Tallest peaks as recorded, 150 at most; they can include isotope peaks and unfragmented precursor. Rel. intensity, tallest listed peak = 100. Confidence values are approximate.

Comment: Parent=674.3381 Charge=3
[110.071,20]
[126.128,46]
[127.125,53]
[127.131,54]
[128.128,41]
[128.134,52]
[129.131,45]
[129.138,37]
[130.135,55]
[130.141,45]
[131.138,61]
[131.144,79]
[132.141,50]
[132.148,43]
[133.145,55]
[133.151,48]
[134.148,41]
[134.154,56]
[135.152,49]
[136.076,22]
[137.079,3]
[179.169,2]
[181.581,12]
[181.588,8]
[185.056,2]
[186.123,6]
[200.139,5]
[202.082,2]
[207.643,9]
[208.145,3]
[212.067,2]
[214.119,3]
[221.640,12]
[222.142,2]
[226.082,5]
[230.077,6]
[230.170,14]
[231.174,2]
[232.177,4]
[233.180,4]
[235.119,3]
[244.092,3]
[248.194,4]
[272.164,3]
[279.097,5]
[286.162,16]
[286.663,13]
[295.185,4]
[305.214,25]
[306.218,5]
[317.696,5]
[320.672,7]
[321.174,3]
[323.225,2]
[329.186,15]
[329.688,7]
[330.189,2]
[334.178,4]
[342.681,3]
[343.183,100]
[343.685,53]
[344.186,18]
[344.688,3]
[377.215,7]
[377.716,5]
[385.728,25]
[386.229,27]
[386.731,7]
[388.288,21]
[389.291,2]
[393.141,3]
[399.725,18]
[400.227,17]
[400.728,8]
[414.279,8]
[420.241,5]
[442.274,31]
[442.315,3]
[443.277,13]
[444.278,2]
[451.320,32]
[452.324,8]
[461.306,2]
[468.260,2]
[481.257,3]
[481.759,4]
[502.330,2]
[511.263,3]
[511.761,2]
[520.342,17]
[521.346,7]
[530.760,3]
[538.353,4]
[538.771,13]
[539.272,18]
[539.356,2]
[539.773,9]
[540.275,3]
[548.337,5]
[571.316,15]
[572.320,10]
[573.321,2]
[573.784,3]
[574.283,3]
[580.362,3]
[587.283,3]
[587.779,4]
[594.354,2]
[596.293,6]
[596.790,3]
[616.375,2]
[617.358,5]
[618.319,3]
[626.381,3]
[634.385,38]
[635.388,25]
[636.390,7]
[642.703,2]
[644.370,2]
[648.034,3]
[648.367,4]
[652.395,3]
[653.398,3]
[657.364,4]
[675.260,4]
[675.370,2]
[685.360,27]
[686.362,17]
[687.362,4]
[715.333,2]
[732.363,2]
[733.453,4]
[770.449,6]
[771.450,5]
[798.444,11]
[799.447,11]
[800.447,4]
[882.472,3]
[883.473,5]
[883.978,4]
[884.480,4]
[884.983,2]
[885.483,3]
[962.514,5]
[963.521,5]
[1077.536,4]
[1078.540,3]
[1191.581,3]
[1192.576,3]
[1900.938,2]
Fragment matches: 451.320 y1; 618.319 y2; 732.363 y3; 442.274 b1; 221.640 b1²⁺; 571.316 b2; 286.162 b2²⁺; 685.360 b3; 343.183 b3²⁺; 798.444 b4; 399.725 b4²⁺; 481.257 b5²⁺; 538.771 b6²⁺; 520.342 y2-H3PO4; 634.385 y3-H3PO4; 715.333 y3-NH3; 317.696 y3-H3PO4²⁺; 733.453 y4-H3PO4; 962.514 y6-H3PO4; 334.178 b3-H2O²⁺; 587.283 b7-NH3²⁺; 414.279 a1; 657.364 a3; 770.449 a4; 186.123 internal-NV-CO; 202.082 internal-DN-CO; 214.119 internal-NV; 226.082 internal-EN-H2O; 230.077 internal-DN; 244.092 internal-EN; 279.097 internal-YD; 393.141 internal-YDN; 110.071 immonium H; 136.076 immonium Y; 305.214 tag ion; 126.128 reporter; 127.125 reporter; 127.131 reporter; 128.128 reporter; 128.134 reporter; 129.131 reporter; 129.138 reporter; 130.135 reporter; 130.141 reporter; 131.138 reporter; 131.144 reporter; 132.141 reporter; 132.148 reporter; 133.145 reporter; 133.151 reporter; 134.148 reporter; 134.154 reporter; 135.152 reporter; 137.079 immonium Y iso1; 222.142 b1²⁺ iso1; 306.218 tag ion iso1; 343.685 b3²⁺ iso1; 344.186 b3²⁺ iso2; 344.688 b3²⁺ iso3; 400.227 b4²⁺ iso1; 400.728 b4²⁺ iso2; 443.277 b1 iso1; 444.278 b1 iso2; 452.324 y1 iso1; 521.346 y2-H3PO4 iso1; 572.320 b2 iso1; 573.321 b2 iso2; 587.779 b7-NH3²⁺ iso1; 635.388 y3-H3PO4 iso1; 636.390 y3-H3PO4 iso2; 686.362 b3 iso1; 687.362 b3 iso2; 771.450 a4 iso1; 799.447 b4 iso1; 800.447 b4 iso2; 963.521 y6-H3PO4 iso1
Leading candidate: (+304.21)-HENIYDNVNS(+79.97)K(+304.21)
Reliability: confident
Mods: a TMTpro tag on the N-terminus, phosphorylation on S10 and a TMTpro tag on K11
Formula: C72[13C]14H136N19[15N]4O30P
Error: +0.6 ppm
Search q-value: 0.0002
Precursor neutral mass: 2019.992 Da

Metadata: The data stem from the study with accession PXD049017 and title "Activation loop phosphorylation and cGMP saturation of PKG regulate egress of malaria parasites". Organism: Plasmodium falciparum 3D7. Experimental condition: strain: 3D7; material: schizonts; treatment: compound 2 for 2 h then washout for 15 min; extract: phosphopeptides (SMOAC TiO2 and Fe-NTA), high pH reversed-phase fraction; tmt mix: PKG-GFP control, pkg T695A and pkg T695E lines (rapamycin treated), 3 biological x 2 technical replicates; fraction: 4. Digested with trypsin. Spectra were recorded on Orbitrap Eclipse using HCD fragmentation.